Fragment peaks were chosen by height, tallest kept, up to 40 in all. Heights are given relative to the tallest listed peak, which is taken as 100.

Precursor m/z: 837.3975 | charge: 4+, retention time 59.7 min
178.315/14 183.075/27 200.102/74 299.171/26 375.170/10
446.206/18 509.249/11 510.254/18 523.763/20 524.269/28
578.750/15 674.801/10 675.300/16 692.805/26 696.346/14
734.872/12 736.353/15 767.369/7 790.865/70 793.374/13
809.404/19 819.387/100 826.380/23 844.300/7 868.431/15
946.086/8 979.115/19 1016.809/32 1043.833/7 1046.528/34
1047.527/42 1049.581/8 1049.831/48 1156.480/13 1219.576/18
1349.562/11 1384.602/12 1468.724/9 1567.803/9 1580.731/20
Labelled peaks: 375.170 [y2 +C(nem)K], 446.206 [y3 +A], 696.346 [y5 +HI], 868.431 [y7 +TA], 1156.480 [y9 +C(triox)H], 578.750 [y9++], 1384.602 [y11 +LD], 692.805 [y11++], 1580.731 [y13 +PV], 790.865 [y13++], 826.380 [y14++ +A], 1219.576 [y22++], 946.086 [y25+++ +M(ox)NH], 979.115 [y26+++ +V], 1016.809 [y27+++ +I], 1049.831 [y28+++ +V], 200.102 [b2 +AQ], 299.171 [b3 +V], 183.075 [b2-NH3], 1046.528 [b10-NH3], 523.763 [b10-NH3++], 1047.527 [b10-NH3 isotope]
ID: AQVIVM(ox)NHPGQIGNGYAPVLDC(triox)HTAHIAC(nem)K
Match probability: 30%
Could also be: AQVIVMNH(ox)PGQIGNGYAPVLDC(triox)HTAHIAC(nem)K (5%)
Same sequence; the site is what is uncertain.

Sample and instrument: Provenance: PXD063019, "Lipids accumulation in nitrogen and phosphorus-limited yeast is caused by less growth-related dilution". The study covers Yarrowia lipolytica and Rhodotorula toruloides. The sample: strain: IFO0880; material: cells; method: label-free data-dependent acquisition, Orbitrap Fusion Lumos. Digestion of the proteins employed trypsin. For these spectra the fragmentation method was HCD.